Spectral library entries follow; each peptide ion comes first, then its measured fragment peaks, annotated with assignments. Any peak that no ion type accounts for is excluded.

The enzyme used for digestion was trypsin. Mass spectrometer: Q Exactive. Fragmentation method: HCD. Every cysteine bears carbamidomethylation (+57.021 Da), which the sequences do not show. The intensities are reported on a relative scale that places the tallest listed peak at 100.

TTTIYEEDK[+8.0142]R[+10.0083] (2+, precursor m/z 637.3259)
- mz:102.056 ab:19 (E immonium)
- mz:136.076 ab:82 (Y immonium)
- mz:175.108 ab:29 (a2)
- mz:185.093 ab:64 (b2-H2O)
- mz:185.128 ab:65 (y1)
- mz:203.103 ab:18 (b2)
- mz:286.140 ab:54 (b3-H2O)
- mz:321.236 ab:100 (y2)
- mz:694.346 ab:16 (y5)
- mz:857.411 ab:78 (y6)
- mz:970.497 ab:16 (y7)
- mz:1071.528 ab:32 (y8)
Est. probability: 0.99

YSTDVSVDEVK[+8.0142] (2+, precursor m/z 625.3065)
- mz:102.055 ab:5 (E immonium)
- mz:136.076 ab:100 (Y immonium)
- mz:137.117 ab:17 (y1-H2O)
- mz:155.127 ab:14 (y1)
- mz:159.113 ab:16 (int VS-CO)
- mz:171.076 ab:3 (int ST-H2O)
- mz:187.108 ab:21 (int VS)
- mz:189.088 ab:3 (int ST)
- mz:215.103 ab:2 (int DV)
- mz:217.082 ab:8 (int TD)
- mz:223.108 ab:31 (a2)
- mz:233.093 ab:8 (b2-H2O)
- mz:245.077 ab:7 (int DE)
- mz:251.103 ab:16 (b2)
- mz:254.196 ab:9 (y2)
- mz:302.136 ab:2 (int DVS)
- mz:304.114 ab:6 (int STD)
- mz:365.230 ab:3 (y3-H2O)
- mz:383.238 ab:2 (y3)
- mz:431.179 ab:5 (int SVDE)
- mz:498.264 ab:9 (y4)
- mz:597.329 ab:6 (y5)
- mz:684.366 ab:25 (y6)
- mz:783.436 ab:13 (y7)
- mz:898.452 ab:9 (y8)
- mz:999.514 ab:15 (y9)
- mz:1086.541 ab:9 (y10)
Est. probability: 0.99

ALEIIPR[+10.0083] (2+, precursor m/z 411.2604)
- mz:102.056 ab:7 (E immonium)
- mz:157.134 ab:100 (a2)
- mz:183.150 ab:1 (int IP-CO)
- mz:185.128 ab:52 (b2)
- mz:211.145 ab:4 (int IP)
- mz:215.139 ab:14 (int LE-CO)
- mz:243.135 ab:11 (int LE)
- mz:282.180 ab:35 (y2)
- mz:314.171 ab:5 (b3)
- mz:395.265 ab:18 (y3)
- mz:508.349 ab:38 (y4)
- mz:619.383 ab:8 (b6-H2O)
- mz:637.392 ab:65 (b6)
- mz:750.475 ab:2 (y6)
Est. probability: 0.99

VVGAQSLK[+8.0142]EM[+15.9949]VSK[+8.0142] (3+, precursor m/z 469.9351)
- mz:101.072 ab:45 (Q immonium)
- mz:102.056 ab:9 (E immonium)
- mz:137.117 ab:32 (y1-H2O)
- mz:155.128 ab:23 (y1)
- mz:171.150 ab:100 (a2)
- mz:199.144 ab:17 (b2)
- mz:224.150 ab:8 (y2-H2O)
- mz:228.135 ab:3 (int VGA)
- mz:242.159 ab:20 (y2)
- mz:257.126 ab:5 (int GAQ)
- mz:324.204 ab:9 (y3-NH3)
- mz:341.230 ab:3 (y3)
- mz:532.291 ab:9 (y9-H2O++)
- mz:576.820 ab:5 (y10++)
- mz:605.330 ab:40 (y11++)
- mz:622.861 ab:5 (y12-CH4SO++)
- mz:654.861 ab:13 (y12++)
- mz:689.414 ab:5 (y6-CH4SO)
- mz:753.414 ab:3 (y6)
- mz:866.505 ab:8 (y7)
- mz:953.540 ab:8 (y8)
Est. probability: 0.99